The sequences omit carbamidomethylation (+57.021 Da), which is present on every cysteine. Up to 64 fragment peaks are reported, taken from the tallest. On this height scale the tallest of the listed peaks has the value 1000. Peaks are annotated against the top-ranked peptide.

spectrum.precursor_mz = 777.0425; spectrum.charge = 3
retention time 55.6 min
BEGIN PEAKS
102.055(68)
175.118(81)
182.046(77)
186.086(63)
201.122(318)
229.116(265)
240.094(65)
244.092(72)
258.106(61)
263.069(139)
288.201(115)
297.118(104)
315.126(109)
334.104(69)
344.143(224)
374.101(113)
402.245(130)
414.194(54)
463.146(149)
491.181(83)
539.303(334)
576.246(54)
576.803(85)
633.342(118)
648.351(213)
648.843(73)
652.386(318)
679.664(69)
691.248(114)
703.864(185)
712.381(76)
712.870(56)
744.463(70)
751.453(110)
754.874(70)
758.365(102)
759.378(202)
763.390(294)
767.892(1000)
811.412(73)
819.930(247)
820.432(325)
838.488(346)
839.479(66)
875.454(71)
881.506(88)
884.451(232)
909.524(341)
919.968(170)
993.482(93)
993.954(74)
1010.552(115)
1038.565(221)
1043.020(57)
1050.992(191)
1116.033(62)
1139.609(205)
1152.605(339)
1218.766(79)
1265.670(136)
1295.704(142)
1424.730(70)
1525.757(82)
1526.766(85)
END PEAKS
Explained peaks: 175.12 [y1]; 288.20 [y2]; 402.25 [y3]; 539.30 [y4]; 652.39 [y5]; 751.45 [y6]; 838.49 [y7]; 909.52 [y8]; 1038.57 [y9]; 1152.61 [y10]; 576.80 [y10++]; 633.34 [y11++]; 1526.77 [y13]; 820.43 [y14++]; 244.09 [b2]; 297.12 [internal NEA-H2O]; 315.13 [internal NEA]; 102.06 [imm E]
Proposed sequence: [+43.0058]-AEDMAELTCLNEASVLHNLR (confidence 90%)
Molecular formula: C95H157N29O35S2
Calculated mass: 2328.0838 Da
Bonds covered: 14 of 19
From protein: Myosin-14 (MYH14, Q7Z406)
Location: 107-126
Organism: Homo sapiens
Observed mass: 2328.106 Da
Order not shown by the fragments: A1-E2, D3-E6, T8-C9

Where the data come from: Organism(s): Homo sapiens. Peptides were generated by digestion with trypsin. Spectra were acquired by HCD fragmentation.